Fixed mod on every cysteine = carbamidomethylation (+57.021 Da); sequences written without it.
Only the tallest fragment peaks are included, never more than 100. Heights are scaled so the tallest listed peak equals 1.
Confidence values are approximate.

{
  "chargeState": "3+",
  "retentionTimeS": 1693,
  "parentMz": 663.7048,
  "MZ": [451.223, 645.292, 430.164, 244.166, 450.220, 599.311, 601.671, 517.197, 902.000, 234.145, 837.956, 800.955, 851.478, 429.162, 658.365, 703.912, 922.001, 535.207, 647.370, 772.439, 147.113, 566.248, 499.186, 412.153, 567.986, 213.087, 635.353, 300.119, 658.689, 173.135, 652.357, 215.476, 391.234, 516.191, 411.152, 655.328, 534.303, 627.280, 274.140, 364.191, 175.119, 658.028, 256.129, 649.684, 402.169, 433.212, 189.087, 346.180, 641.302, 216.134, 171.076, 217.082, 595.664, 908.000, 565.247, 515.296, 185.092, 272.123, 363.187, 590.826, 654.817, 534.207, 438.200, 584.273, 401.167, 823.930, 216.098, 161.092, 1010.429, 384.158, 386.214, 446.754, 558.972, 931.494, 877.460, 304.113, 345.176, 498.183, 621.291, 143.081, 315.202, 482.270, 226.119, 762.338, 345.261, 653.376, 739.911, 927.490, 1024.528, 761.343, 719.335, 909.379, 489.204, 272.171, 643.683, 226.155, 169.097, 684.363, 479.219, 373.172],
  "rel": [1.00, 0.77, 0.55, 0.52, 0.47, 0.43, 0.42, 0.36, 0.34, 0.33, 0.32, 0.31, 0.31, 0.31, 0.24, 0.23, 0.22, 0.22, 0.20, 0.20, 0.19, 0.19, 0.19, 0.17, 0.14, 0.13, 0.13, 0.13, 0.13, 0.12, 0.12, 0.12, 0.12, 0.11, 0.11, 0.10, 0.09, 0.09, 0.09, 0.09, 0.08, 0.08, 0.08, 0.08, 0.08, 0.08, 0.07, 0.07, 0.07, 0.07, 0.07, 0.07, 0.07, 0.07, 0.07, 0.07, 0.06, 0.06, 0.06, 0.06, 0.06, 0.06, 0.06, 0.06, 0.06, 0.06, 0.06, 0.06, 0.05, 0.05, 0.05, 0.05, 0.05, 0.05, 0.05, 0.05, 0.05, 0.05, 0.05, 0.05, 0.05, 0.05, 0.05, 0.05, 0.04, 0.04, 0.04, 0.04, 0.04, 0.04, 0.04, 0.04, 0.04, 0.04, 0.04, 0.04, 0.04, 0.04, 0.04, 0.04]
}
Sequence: PAVSRPAAAAAVSRPASGGPAK
Certainty: doubtful
Precursor neutral mass: 1988.093 Da
Labelled peaks: 147.113 -> y(1); 169.097 -> b(2); 315.202 -> y(3); 446.754 -> b(10)^2+; 482.270 -> b(11)^2+; 653.376 -> b(14)^2+; 658.028 -> prec-17^3+; 684.363 -> y(8); 739.911 -> y(17)^2+; 837.956 -> b(19)^2+; 877.460 -> b(20)-18^2+; 902.000 -> y(20)-18^2+; 922.001 -> b(21)^2+; 927.490 -> y(10)

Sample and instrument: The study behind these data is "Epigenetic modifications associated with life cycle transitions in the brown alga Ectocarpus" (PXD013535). Sample from Ectocarpus siliculosus. The sample: strain: Ec32; material: histones from isolated nuclei; extract: acid-extracted histones, SDS-PAGE gel band, protease digest. The proteins had been digested by trypsin. Data were collected with HCD fragmentation on Q Exactive HF-X.